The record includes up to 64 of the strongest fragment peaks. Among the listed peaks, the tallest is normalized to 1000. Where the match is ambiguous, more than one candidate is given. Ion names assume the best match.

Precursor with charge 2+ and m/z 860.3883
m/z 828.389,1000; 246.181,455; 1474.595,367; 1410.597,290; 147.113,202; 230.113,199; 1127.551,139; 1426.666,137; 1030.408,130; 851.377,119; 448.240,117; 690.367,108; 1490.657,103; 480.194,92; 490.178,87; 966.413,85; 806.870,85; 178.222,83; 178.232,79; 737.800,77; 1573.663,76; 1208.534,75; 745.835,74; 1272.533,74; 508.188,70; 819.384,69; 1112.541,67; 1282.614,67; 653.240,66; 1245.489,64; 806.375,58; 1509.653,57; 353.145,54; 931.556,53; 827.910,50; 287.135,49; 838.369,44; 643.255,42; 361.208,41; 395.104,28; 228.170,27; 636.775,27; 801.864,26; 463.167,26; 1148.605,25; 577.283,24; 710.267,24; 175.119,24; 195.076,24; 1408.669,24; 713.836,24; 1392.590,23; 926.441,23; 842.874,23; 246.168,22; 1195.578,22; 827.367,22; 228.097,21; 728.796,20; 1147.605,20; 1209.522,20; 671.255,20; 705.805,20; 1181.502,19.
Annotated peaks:
147.113  y1
246.181  y2
361.208  y3
448.240  y4
577.283  y5
690.367  y6
827.367  y7
926.441  y8
1112.541  y10
1490.657  y14
745.835  y14 2+
230.113  b2
287.135  b3
1030.408  b10
1272.533  b12
1474.595  b14
1573.663  b15
228.170  y2-H2O
1195.578  y11-CH4SO
1282.614  y12-CH4SO
1426.666  y14-CH4SO
713.836  y14-CH4SO 2+
966.413  b10-CH4SO
1208.534  b12-CH4SO
1410.597  b14-CH4SO
828.389  precursor-CH4SO 2+
851.377  precursor-H2O 2+
Likeliest peptide: TQGSSM[Oxidation]SVVDLESDVK with a sodium ion in place of a proton (+21.982 Da); the site is not settled (prob. 0.90)
Source protein: DNA topoisomerase 2-alpha (Top2a, Q01320)
Protein positions: 1367-1382
Taxon: Mus musculus
Precursor neutral mass: 1718.762 Da

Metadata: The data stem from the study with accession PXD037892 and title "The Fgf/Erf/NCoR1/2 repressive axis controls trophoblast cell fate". Origin (species): Mus musculus. Recorded for this sample: strain: TSGFP trophoblast stem cell line; material: trophoblast stem cells; genotype: Tbl1x-3xFlag overexpression; treatment: PD0325901; dose: 3 µM; extract: anti-FLAG co-immunoprecipitation of nuclear extract, on-bead digest; method: Orbitrap Fusion Lumos. The digestion used trypsin. Fragmentation used: HCD.